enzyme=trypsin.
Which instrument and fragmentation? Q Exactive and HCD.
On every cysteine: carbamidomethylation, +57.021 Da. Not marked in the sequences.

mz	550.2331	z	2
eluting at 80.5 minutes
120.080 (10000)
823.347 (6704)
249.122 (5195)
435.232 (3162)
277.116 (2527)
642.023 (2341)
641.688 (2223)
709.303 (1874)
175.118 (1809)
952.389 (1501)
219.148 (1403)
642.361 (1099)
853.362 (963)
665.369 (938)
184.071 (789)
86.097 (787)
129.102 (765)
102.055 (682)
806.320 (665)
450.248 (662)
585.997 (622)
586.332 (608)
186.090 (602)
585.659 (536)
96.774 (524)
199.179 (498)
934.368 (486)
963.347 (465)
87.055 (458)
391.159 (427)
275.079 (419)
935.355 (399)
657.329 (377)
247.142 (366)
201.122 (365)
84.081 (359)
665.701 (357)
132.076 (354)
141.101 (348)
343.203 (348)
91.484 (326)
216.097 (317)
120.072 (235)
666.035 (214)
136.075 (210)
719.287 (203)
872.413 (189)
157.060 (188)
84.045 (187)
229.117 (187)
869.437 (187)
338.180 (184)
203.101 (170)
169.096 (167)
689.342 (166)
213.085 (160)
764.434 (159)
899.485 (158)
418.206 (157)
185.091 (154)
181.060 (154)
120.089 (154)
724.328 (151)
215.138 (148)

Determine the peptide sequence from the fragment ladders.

Precursor m/z 550.2331 at 2+ works out to 1098.452 Da neutral mass.

y series, read from the C-terminus, starting from water plus a proton (19.018):
y1 175.118: +156.100 = R
y2 338.180: +163.062 = Y
y3 435.232: +97.052 = P
y5 709.303: +274.071 = perhaps C(+57.02) + N (order unknown)
y6 823.347: +114.044 = N
y7 952.389: +129.042 = E
Last y ion to MH+: 147.07 = F

From the N-terminus, the b series, with one proton (1.007) as its origin:
b2 277.116: +276.109 = perhaps E + F (order unknown)
b3 391.159: +114.043 = N

Sequence with mass gaps: FEN{274.071}PYR.

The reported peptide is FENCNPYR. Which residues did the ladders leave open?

274.071 = C(cam)N (calculated 274.074)
Calculated mass 1098.455 Da; observed 1098.452 Da.

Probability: 0.99
Peaks accounted for: 84.045 -> imm(E-18) | 87.055 -> imm(N) | 102.055 -> imm(E) | 120.080 -> imm(F) | 136.075 -> imm(Y) | 175.118 -> y1 | 249.122 -> a2 | 275.079 -> int. NC | 277.116 -> b2 | 338.180 -> y2 | 391.159 -> b3 | 418.206 -> y3-17 | 435.232 -> y3 | 709.303 -> y5 | 806.320 -> y6-17 | 823.347 -> y6 | 935.355 -> y7-17 | 952.389 -> y7